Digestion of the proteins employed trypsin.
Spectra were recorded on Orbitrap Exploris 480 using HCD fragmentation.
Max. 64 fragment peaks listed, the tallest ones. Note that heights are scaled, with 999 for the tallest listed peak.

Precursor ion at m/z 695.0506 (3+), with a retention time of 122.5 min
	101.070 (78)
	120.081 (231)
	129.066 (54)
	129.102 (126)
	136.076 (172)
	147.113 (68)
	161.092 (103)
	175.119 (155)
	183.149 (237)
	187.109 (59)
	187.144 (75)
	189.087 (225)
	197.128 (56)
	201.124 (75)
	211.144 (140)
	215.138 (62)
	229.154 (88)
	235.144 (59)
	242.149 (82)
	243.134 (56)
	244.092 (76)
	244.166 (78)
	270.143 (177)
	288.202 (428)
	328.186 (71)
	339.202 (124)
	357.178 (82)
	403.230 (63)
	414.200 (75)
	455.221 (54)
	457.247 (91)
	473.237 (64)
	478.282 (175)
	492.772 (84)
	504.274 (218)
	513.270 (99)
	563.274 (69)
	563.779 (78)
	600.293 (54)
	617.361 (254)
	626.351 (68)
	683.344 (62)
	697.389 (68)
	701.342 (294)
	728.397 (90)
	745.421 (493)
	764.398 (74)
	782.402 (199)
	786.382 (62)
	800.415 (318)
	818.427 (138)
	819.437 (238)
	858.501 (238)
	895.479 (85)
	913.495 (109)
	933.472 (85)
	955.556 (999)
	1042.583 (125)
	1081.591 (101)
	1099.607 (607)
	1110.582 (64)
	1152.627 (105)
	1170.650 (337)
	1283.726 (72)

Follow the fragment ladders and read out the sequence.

Precursor neutral mass is 2082.130 Da (m/z 695.0506, charge state 3+).

The y series goes from the C-terminus, and its starting value is water plus a proton (19.018):
y1 175.119: +156.101 = R
y2 288.202: +113.083 = L/I
y3 403.230: +115.028 = D
y4 504.274: +101.044 = T
y5 617.361: +113.087 = L/I
y6 745.421: +128.060 = Q
y7 858.501: +113.080 = L/I
y8 955.556: +97.055 = P
y9 1042.583: +87.027 = S
y10 1099.607: +57.024 = G
y11 1170.650: +71.043 = A
y12 1283.726: +113.076 = L/I
Delta mass, final y ion to intact peptide (MH+): 799.41 = residues left unassigned

b series, read from the N-terminus, starting from a proton (1.007):
b2 189.087: +188.080 = tentatively G + M, or S + T, order unknown
b ion 473.237: +284.150 = tentatively Q + R, order unknown
b ion 701.342: +228.105 = tentatively D + L/I, or E + V, or M + P, or N + N, order unknown
b ion 800.415: +99.073 = V
b ion 913.495: +113.080 = L/I

Sequence with mass gaps: [gap 188.080][gap 284.150][gap 228.105]VLAGSPLQLTDLR. L is written for L/I.

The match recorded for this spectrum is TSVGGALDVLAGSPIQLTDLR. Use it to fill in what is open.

TS weighs 188.080, for the gap of 188.080.
VGGA weighs 284.148, for the gap of 284.150.
LD weighs 228.111, for the gap of 228.105.
Peptide mass: 2082.132 Da (calculated).

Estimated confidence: very strong
Interpreted peaks: 101.070: immonium Q | 129.066: int(GA) | 161.092: a2 | 175.119: y1 | 183.149: int(PI-CO) | 187.109: int(SV) | 187.144: int(LT-CO) | 189.087: b2 | 197.128: int(LT-H2O) | 211.144: int(PI) | 215.138: int(LT) | 242.149: int(IQ) | 270.143: b3-H2O | 288.202: y2 | 328.186: int(LDV) | 339.202: int(PIQ) | 357.178: int(GALD) | 403.230: y3 | 455.221: b6-H2O | 473.237: b6 | 478.282: y8²⁺ | 504.274: y4 | 617.361: y5 | 683.344: b8-H2O | 701.342: b8 | 728.397: y6-NH3 | 745.421: y6 | 782.402: b9-H2O | 800.415: b9 | 858.501: y7 | 895.479: b10-H2O | 913.495: b10 | 955.556: y8 | 1042.583: y9 | 1081.591: y10-H2O | 1099.607: y10 | 1110.582: b13-H2O | 1152.627: y11-H2O | 1170.650: y11 | 1283.726: y12